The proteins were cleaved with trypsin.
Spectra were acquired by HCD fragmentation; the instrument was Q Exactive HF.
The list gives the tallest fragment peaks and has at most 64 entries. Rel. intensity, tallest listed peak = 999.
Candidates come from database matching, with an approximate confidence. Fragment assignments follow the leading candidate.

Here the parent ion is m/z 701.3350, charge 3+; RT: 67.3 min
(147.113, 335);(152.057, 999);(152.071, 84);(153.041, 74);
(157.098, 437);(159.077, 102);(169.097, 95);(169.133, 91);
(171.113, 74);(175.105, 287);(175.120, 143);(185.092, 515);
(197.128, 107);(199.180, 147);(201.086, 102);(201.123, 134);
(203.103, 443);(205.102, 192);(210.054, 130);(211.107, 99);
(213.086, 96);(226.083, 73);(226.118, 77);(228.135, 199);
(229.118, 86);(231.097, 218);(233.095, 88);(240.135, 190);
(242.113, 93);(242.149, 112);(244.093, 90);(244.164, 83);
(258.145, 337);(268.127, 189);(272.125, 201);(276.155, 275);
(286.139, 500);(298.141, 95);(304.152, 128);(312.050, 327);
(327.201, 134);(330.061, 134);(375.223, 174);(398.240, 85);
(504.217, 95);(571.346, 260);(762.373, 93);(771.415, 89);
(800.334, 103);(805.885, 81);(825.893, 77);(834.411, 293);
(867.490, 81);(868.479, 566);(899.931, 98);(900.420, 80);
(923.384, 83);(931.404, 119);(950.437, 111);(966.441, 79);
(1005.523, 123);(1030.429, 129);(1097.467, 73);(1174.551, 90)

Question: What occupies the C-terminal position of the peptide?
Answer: K = lysine.

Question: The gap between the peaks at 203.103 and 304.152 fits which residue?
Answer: gap=101.049; residue=threonine (T); residue mass=101.048

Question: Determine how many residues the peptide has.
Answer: 20 amino acid residues.

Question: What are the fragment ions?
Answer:
147.113 → y1+
276.155 → y2+
375.223 → y3+
571.346 → y5+
771.415 → y7+
868.479 → y8+
1005.523 → y9+
762.373 → y14++
805.885 → y15++
834.411 → y16++
899.931 → y17++
950.437 → y18++
203.103 → b2+
304.152 → b3+
1097.467 → b11+
258.145 → y2-H2O+
825.893 → y16-NH3++
185.092 → b2-H2O+
286.139 → b3-H2O+
175.105 → a2+
169.097 → int. PA
169.133 → int. PV-CO
197.128 → int. PV
201.086 → int. AE
201.123 → int. VE-CO
205.102 → int. TM-CO
211.107 → int. VE-H2O
229.118 → int. VE
233.095 → int. TM
298.141 → int. PAE

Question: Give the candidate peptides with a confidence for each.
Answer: TTTMGSTTANMHPAEPVVEK, probability 99%

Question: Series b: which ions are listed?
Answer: b2, b3 and b11.

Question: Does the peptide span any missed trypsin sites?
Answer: No, none.